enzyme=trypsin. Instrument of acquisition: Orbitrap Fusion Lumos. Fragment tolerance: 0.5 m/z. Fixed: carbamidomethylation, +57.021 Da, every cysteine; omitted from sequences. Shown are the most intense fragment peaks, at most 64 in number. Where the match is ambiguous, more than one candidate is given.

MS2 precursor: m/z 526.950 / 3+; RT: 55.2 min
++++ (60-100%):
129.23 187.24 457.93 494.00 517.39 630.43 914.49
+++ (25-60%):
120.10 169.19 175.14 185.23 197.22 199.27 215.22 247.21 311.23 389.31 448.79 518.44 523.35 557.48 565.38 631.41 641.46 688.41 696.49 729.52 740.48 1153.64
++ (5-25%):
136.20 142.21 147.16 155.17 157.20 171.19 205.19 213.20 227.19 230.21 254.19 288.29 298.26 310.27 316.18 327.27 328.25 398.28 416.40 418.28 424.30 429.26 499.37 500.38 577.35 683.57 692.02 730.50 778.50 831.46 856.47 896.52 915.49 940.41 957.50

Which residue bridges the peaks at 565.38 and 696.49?
Spacing 131.11 -> methionine (M), residue mass 131.04.

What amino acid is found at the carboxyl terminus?
Residue: lysine (K).

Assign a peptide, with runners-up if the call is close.
VPTKPVTCMGLTFK [99%]

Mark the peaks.
494.00 is y13+++, 129.23 is y1-H2O, 197.22 is b2, 1153.64 is y10, 120.10 is immonium F, 169.19 is a2, 565.38 is y5, 740.48 is y13++, 696.49 is y6, 523.35 is b5, 641.46 is y11++, 577.35 is y10++, 398.28 is a4, 147.16 is y1, 957.50 is y8, 298.26 is b3, 856.47 is y7, 692.02 is y12++

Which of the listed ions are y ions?
y1, y5, y6, y7, y8, y10, y11, y12 and y13.

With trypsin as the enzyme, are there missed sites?
Zero missed sites.